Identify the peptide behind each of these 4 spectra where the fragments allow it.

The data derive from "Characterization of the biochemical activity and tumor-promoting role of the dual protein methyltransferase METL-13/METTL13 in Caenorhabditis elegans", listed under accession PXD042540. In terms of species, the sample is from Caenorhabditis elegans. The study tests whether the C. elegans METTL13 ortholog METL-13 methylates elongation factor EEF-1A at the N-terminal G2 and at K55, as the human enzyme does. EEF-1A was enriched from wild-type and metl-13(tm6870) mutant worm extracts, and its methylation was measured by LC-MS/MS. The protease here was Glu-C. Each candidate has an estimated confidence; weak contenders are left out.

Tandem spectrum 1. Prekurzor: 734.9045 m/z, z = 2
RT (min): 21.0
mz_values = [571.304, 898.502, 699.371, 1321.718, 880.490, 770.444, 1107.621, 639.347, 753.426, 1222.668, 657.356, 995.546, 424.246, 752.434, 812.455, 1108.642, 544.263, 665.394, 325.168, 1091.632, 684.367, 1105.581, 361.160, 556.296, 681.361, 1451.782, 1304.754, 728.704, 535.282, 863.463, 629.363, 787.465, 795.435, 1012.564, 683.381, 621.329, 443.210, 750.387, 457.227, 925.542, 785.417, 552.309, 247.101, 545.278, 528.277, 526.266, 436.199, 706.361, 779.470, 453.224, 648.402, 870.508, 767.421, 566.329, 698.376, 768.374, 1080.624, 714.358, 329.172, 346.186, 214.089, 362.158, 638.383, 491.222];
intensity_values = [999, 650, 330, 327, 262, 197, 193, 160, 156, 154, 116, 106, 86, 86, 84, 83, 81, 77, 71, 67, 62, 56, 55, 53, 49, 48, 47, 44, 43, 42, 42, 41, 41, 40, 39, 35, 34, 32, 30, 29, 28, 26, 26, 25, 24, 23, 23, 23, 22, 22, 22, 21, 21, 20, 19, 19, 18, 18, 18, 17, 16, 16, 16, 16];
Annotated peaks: 571.304 = y5, 699.371 = y6, 812.455 = y7, 925.542 = y8, 1012.564 = y9, 544.263 = b5, 657.356 = b6, 770.444 = b7, 898.502 = b8, 995.546 = b9, 1108.642 = b10, 1222.668 = b11, 457.227 = y4-NH3, 681.361 = y6-H2O, 795.435 = y7-NH3, 526.266 = b5-H2O, 639.347 = b6-H2O, 752.434 = b7-H2O, 753.426 = b7-NH3, 880.490 = b8-H2O, 629.363 = a6, 870.508 = a8
Matches:
1. TINQSLLQPLNVE | 99%
Matched intensity: 66%
Bond coverage: 8 of 12
Protein's organism: Homo sapiens

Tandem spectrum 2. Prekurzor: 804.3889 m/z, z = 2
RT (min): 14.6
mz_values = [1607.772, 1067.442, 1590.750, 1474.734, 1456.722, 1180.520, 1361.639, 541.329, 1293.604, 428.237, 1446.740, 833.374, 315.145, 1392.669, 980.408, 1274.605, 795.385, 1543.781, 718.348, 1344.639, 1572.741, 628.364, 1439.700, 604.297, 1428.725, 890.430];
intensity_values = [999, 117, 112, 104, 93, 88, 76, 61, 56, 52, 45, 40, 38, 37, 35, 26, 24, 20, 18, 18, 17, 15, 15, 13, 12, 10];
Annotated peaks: 604.297 = y5, 718.348 = y6, 833.374 = y7, 980.408 = y8, 1067.442 = y9, 1180.520 = y10, 1293.604 = y11, 1392.669 = y12, 541.329 = b5, 628.364 = b6, 890.430 = b8, 1361.639 = b12, 1474.734 = b13, 1344.639 = b12-NH3, 1456.722 = b13-H2O, 1446.740 = a13, 795.385 = parent-H2O^2, 1607.772 = parent
Matches:
1. TNVILSM[Oxidation]DNSRNLD | 45%
2. TNVILSM[Oxidation]DNNRSLD | 45%
More than one sequence is compatible with the scan.

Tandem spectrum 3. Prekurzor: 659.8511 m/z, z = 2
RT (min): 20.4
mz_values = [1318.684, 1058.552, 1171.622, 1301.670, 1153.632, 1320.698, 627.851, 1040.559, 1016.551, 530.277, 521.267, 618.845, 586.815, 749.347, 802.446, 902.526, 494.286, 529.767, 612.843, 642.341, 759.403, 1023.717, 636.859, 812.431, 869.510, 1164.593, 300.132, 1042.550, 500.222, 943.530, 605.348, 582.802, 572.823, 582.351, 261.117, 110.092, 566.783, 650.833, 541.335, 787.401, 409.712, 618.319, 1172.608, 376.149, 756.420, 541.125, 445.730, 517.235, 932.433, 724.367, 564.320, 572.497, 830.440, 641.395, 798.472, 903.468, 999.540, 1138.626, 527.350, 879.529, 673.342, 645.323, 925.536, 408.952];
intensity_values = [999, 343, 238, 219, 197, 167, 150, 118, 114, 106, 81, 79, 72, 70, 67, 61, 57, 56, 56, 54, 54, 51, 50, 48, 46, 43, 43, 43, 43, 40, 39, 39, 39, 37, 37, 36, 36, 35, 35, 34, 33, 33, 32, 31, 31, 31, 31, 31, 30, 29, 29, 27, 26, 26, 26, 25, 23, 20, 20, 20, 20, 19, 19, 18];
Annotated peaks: 902.526 = y8, 1016.551 = y9, 759.403 = b6, 830.440 = b7, 943.530 = b8, 1058.552 = b9, 1171.622 = b10, 999.540 = y9-NH3, 500.222 = b4-H2O, 812.431 = b7-H2O, 879.529 = b8-CH4SO, 925.536 = b8-H2O, 1040.559 = b9-H2O, 521.267 = b9-NH3^2, 1153.632 = b10-H2O, 802.446 = a7, 627.851 = parent-CH4SO^2, 650.833 = parent-H2O^2, 1318.684 = parent
Matches:
1. [Acetyl]-LM[Oxidation]NTKLALDLE | 90%
Matched intensity: 56%
Bond coverage: 7 of 10
Protein's organism: Homo sapiens

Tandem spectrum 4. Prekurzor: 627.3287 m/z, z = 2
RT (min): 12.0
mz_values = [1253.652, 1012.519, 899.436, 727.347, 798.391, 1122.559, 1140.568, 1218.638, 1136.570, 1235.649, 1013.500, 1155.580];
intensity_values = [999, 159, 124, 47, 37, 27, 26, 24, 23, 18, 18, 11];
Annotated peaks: 727.347 = y7, 798.391 = y8, 899.436 = y9, 1012.519 = y10, 1140.568 = y11, 1136.570 = b11, 1122.559 = y11-H2O, 1253.652 = parent
Matches:
1. LQITAGRHGDSV | 99%
Matched intensity: 95%
Bond coverage: 6 of 11
Protein's organism: Homo sapiens